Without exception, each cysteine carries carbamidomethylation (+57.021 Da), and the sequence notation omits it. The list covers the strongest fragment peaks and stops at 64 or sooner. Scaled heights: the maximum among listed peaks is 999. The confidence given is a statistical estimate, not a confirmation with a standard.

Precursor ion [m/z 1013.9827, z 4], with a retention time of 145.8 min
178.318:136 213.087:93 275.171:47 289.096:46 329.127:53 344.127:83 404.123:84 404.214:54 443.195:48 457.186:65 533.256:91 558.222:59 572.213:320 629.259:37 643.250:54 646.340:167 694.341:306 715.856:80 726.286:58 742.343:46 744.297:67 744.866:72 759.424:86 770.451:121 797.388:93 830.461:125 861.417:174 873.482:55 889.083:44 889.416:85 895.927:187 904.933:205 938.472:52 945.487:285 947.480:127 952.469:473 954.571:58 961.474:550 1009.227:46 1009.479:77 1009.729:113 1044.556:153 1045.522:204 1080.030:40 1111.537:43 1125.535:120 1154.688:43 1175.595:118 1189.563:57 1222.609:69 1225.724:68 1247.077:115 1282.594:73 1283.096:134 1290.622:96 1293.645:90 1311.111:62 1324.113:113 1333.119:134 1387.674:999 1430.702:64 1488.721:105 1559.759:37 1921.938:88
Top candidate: FVRDELLGYEAHYQSLPACQDATPDMVDAILEEGAK via the M+1 peak
How sure: 0.90
Mods: only the fixed ones; Molecular formula: C177H271N45O60S2; Intensity explained: 89%; Observed mass: 4051.902 Da (M+1 peak); Residues the ladder does not order: F1-L7, G8-E10, P17-A18, G34-K36
Peak identities:
178.318 136 n/a
213.087 93 int PD
275.171 47 y3
289.096 46 int CQ
329.127 53 int PAC
344.127 83 int PDM
404.123 84 int CQD
404.214 54 y4
443.195 48 int PDMV
457.186 65 int PACQ
533.256 91 y5
558.222 59 int PDMVD
572.213 320 int PACQD
629.259 37 int PDMVDA
643.250 54 int PACQDA
646.340 167 y6
694.341 306 y13^2+
715.856 80 b12^2+
726.286 58 n/a
742.343 46 n/a
744.297 67 n/a
744.866 72 y14^2+
759.424 86 y7
770.451 121 n/a
797.388 93 b13^2+
830.461 125 y8
861.417 174 b14^2+
873.482 55 b7
889.083 44 b23^3+
889.416 85 b23^3+ M+1
895.927 187 b15-18^2+
904.933 205 b15^2+
938.472 52 n/a
945.487 285 y9
947.480 127 n/a
952.469 473 b16-18^2+
954.571 58 n/a
961.474 550 b16^2+
1009.227 46 precursor-18^4+
1009.479 77 precursor-17^4+
1009.729 113 precursor-17^4+ M+1
1044.556 153 y10
1045.522 204 b18^2+
1080.030 40 n/a
1111.537 43 n/a
1125.535 120 b19^2+
1154.688 43 n/a
1175.595 118 y11
1189.563 57 b20^2+
1222.609 69 b10
1225.724 68 n/a
1247.077 115 b21^2+
1282.594 73 b22^2+
1283.096 134 b22^2+ M+1
1290.622 96 y12
1293.645 90 b11
1311.111 62 n/a
1324.113 113 b23-18^2+
1333.119 134 b23^2+
1387.674 999 y13
1430.702 64 b12
1488.721 105 y14
1559.759 37 y15
1921.938 88 b16

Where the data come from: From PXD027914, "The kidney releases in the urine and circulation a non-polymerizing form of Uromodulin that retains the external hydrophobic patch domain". Sample conditions: organism: Homo sapiens; method: Orbitrap Fusion Lumos, trypsin digest, EThcD. Enzymatic digestion was performed using trypsin. Fragmentation method: HCD.